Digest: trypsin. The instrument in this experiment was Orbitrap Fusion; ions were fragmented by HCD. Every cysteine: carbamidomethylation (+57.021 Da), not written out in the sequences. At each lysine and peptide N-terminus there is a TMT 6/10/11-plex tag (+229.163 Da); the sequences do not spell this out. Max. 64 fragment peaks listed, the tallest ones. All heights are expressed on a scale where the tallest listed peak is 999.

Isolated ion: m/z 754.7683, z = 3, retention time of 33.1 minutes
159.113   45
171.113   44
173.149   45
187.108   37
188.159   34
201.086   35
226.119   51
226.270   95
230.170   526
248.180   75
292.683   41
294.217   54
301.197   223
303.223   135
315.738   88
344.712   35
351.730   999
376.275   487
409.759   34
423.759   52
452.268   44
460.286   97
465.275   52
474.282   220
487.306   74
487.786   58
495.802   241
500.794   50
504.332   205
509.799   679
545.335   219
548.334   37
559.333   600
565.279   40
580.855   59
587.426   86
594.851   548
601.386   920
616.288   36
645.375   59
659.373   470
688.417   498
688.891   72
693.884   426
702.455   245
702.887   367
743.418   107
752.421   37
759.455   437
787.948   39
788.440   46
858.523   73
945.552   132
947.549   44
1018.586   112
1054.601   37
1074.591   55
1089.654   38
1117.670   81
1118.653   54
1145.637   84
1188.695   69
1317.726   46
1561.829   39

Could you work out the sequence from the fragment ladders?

Precursor m/z = 754.7683, charge = 3+, neutral mass = 2261.283 Da.

y ions, from the C-terminus, starting at water plus a proton (19.018):
y1 376.275: +357.257 = K(+229.16)
y2 504.332: +128.057 = Q
y3 601.386: +97.054 = P
y4 688.417: +87.031 = S
y5 759.455: +71.038 = A
y6 858.523: +99.068 = V
y7 945.552: +87.029 = S
y8 1074.591: +129.039 = E
y9 1145.637: +71.046 = A
Intact peptide (MH+) less the final y ion: 1116.65 = residues not identified by this step

b ions, from the N-terminus, starting at a proton (1.007):
b1 587.426: +586.419 = K(+229.16) with the terminal +229.16
b2 702.455: +115.029 = perhaps D
b ion 947.549: +245.094 = tentatively M + N, order unknown
b ion 1018.586: +71.037 = A
b ion 1188.695: +170.109 = tentatively A + V, or G + L/I, order unknown

Between the cleavages of b 1018.586 and y 1145.637, by the precursor mass: 99.07 = V

So far the sequence reads K(115.029 Da)(245.094 Da)AVAESVASPQK, with masses in place of the unread parts.

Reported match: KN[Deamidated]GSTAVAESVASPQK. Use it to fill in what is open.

The gap of 115.029 is N[Deamidated], calculated 115.027.
The gap of 245.094 is GST, calculated 245.101.
Peptide mass: 2261.284 Da (calculated).

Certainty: secure
Marked peaks:
| m/z | ion |
|---|---|
| 351.730 | b2(2+) |
| 601.386 | y3 |
| 509.799 | b6(2+) |
| 559.333 | b7(2+) |
| 594.851 | b8(2+) |
| 230.170 | cleaved tag |
| 688.417 | y4 |
| 376.275 | y1 |
| 659.373 | b9(2+) |
| 759.455 | y5 |
| 693.884 | b10-H2O(2+) |
| 702.887 | b10(2+) |
| 702.455 | b2 |
| 301.197 | y3(2+) |
| 474.282 | b5(2+) |
| 504.332 | y2 |
| 945.552 | y7 |
| 1018.586 | b6 |
| 743.418 | b11-H2O(2+) |
| 587.426 | b1 |
| 1145.637 | y9 |
| 487.306 | y2-NH3 |
| 858.523 | y6 |
| 1188.695 | b8 |
| 1074.591 | y8 |
| 294.217 | b1(2+) |
| 465.275 | b5-H2O(2+) |
| 423.759 | b4(2+) |
| 226.119 | int(PQ) |
| 500.794 | b6-H2O(2+) |
| 159.113 | int(SV-CO) |
| 947.549 | b5 |
| 171.113 | int(AV) |
| 292.683 | y3-NH3(2+) |
| 787.948 | b12(2+) |
| 752.421 | b11(2+) |
| 187.108 | int(SV) |
| 201.086 | int(AE) |
| 344.712 | y4(2+) |